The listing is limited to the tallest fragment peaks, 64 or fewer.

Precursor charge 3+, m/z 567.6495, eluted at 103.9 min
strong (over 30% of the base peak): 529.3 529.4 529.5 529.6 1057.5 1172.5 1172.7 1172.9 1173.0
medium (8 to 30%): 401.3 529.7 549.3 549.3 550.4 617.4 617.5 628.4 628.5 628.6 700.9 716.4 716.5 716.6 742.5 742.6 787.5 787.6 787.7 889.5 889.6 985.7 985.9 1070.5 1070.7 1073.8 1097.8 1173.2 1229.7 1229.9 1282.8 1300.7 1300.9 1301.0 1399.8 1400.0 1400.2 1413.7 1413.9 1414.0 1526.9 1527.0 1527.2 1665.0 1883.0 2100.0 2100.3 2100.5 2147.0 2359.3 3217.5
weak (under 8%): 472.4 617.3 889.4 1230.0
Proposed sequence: (+57.02)-LLDFAVAGDNVGALLR
Assignment confidence: 70%
Identified fragments: 401.3: y3, 472.4: y4, 529.4: y5, 628.5: y6, 742.6: y7, 985.7: y10, 617.4: b5, 716.5: b6, 787.5: b7, 1073.8: b10, 1172.9: b11, 1229.9: b12, 1300.9: b13, 1413.9: b14, 1527.0: b15, 1399.8: y14-H2O, 1282.8: b13-H2O

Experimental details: The study's record names Mycoplasmoides genitalium G37 and Mycoplasma mycoides subsp. capri str. GM12. Stationary-phase cells grown in SP4 with maltose, PBS-washed, osmotically lysed, membranes pelleted at 36,000 x g; Rapigest, reduction/alkylation, trypsin/Lys-C digest, C18 cleanup; nanoLC C18 on Orbitrap Velos Pro, top-18 CID DDA. Experimental condition: strain: JCVI-Syn3A; material: membrane-enriched cell fraction; genotype: synthetic minimal genome; medium: SP4 medium with 3 mg/mL maltose; time: stationary phase; extract: trypsin/Lys-C digest, C18 cleanup. Proteins were digested with trypsin. The experiment used LTQ Orbitrap Velos Pro as its mass spectrometer. Expect fragment mass errors of up to 0.5 m/z.